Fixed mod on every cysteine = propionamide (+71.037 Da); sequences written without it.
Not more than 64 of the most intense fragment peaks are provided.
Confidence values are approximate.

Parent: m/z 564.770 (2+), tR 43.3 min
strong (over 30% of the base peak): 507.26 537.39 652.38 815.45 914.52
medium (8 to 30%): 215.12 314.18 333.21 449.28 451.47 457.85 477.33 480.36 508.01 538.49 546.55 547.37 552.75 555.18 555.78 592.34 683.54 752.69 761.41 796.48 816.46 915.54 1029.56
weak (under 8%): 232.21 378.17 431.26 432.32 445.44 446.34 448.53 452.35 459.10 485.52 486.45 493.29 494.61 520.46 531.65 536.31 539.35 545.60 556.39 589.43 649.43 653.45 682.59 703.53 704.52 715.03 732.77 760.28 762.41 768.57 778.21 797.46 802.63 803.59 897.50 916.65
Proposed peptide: VDVYDGFTGR 99%
Mods: none
Formula: C50H73N13O17
Calculated monoisotopic mass: 1127.5247 Da
Matched intensity: 58%
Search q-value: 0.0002
Matched peaks: 215.12 is b2, 232.21 is y2, 314.18 is b3, 333.21 is y3, 449.28 is a4, 457.85 is y8²⁺, 477.33 is b4, 480.36 is y4, 537.39 is y5, 538.49 is y5 13C, 555.78 is precursor-H2O²⁺, 592.34 is b5, 649.43 is b6, 652.38 is y6, 653.45 is y6 13C, 796.48 is b7, 815.45 is y7, 816.46 is y7 13C, 914.52 is y8, 915.54 is y8 13C, 1029.56 is y9

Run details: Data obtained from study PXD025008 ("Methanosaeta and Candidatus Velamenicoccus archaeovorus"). Conditions of this sample: run type: fraction series; organism: Methanosaeta and Candidatus Velamenicoccus archaeovorus (enrichment culture); material: cells; medium: methanogenic medium with limonene as carbon source; extract: 10 000 S pellet (10kS cells); fraction: gel slice 02. The digestion used trypsin. MS2 spectra: CID, acquired on LTQ Orbitrap Velos. Fragment tolerance: 0.5 m/z.